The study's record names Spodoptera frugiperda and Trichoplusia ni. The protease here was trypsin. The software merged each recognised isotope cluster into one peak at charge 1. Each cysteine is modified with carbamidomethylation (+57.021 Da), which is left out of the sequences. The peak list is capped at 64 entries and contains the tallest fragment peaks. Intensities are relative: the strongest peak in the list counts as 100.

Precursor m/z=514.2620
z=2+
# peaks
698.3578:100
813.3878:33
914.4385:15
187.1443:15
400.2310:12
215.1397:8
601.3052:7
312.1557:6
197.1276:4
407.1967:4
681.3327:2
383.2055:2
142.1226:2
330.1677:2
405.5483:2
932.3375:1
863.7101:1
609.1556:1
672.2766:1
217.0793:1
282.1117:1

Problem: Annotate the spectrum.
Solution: 698.3578 y7; 813.3878 y8; 914.4385 y9; 187.1443 a2; 400.2310 y4; 215.1397 b2; 601.3052 y6; 312.1557 b3-H2O; 197.1276 b2-H2O; 407.1967 y8²⁺; 681.3327 y7-NH3; 383.2055 y4-NH3; 330.1677 b3

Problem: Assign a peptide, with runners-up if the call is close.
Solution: ITDPSNPAGR
Chance of being right: 0.99
Other contenders: n/a

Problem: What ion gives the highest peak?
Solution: That's y7 at m/z 698.3578, in other words the last 7 residues (PSNPAGR), charge 1+.

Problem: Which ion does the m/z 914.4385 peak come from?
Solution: At m/z 914.4385 the ion is y9, which denotes the last 9 residues (TDPSNPAGR), charge 1+.

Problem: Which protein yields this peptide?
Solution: Serine/arginine repetitive matrix protein 1 isoform X1 (LOC118278473, A0A9R0E5D1, Spodoptera frugiperda), residues 63 to 72 (shared; other genes: 1).